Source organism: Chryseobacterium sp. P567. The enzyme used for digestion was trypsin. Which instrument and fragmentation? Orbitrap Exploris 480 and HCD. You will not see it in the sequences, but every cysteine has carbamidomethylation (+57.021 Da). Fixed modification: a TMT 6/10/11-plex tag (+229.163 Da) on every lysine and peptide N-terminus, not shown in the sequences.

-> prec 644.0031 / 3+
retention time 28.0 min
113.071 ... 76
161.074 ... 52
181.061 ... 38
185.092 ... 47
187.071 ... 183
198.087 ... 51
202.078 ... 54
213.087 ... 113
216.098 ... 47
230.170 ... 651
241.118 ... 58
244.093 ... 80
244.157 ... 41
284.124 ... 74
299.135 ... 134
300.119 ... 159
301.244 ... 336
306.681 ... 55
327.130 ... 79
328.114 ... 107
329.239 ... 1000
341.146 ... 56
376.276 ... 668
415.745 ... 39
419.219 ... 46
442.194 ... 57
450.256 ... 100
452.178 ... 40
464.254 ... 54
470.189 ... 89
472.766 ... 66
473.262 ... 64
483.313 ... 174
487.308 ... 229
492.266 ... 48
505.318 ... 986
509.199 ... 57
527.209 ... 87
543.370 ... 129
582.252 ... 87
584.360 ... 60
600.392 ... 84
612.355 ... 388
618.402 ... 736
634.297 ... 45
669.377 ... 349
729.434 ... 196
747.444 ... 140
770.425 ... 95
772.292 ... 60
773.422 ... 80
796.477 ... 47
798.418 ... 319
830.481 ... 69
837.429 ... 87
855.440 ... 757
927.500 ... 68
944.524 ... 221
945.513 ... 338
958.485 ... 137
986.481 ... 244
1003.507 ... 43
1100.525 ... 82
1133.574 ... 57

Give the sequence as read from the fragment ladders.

The uncharged mass of the precursor at m/z 644.0031 (3+) is 1928.987 Da.

y ladder, starting at 19.018 for water plus a proton, read from the C-terminus:
y1 376.276: +357.258 = K(+229.16)
y2 505.318: +129.042 = E
y3 618.402: +113.084 = L/I
y4 747.444: +129.042 = E
y5 830.481: +83.037 = T(-18.01)
y6 944.524: +114.043 = N
Taking the last y ion from MH+ leaves 985.47 = a gap (residues unknown)

The b ladder begins at 1.007 (a proton) and is read from the N-terminus:
b1 329.239: +328.232 = V with the terminal +229.16
b3 483.313: +154.074 = perhaps G + P (order unknown)
b4 612.355: +129.042 = E
b5 669.377: +57.022 = G
b6 798.418: +129.041 = E
b7 855.440: +57.022 = G
b8 986.481: +131.041 = M
b9 1100.525: +114.044 = N

Result: V<gap 154.074>EGEGMNT[Dehydrated]ELEK, incomplete where a mass is shown. L is written for L/I.

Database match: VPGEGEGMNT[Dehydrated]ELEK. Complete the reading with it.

154.074: PG, 154.074 by calculation
Whole peptide: calculated 1928.992 Da, measured 1928.987.

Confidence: strong, 85%
Interpreted peaks: b1 329.24, y2 505.32, b7 855.44, y3 618.40, y1 376.28, tag ion 230.17, b4 612.36, b5 669.38, a1 301.24, b6 798.42, b8 986.48, y2-H2O 487.31, y6 944.52, y4-H2O 729.43, internal GE 187.07, b3 483.31, y4 747.44, a8 958.49, internal T[Dehydrated]E 213.09, a6 770.43, internal PGEGE 470.19, internal PGEGEG 527.21, b7-H2O 837.43, y3-H2O 600.39, b9 1100.53, internal GEG 244.09, internal NT[Dehydrated]E 327.13, internal PGE 284.12, y5 830.48, y6-NH3 927.50, y6^2 472.77, a4 584.36, internal PGEG 341.15, y6-NH3^2 464.25, internal NT[Dehydrated] 198.09, internal T[Dehydrated]E-CO 185.09, y2-H2O^2 244.16, y5^2 415.75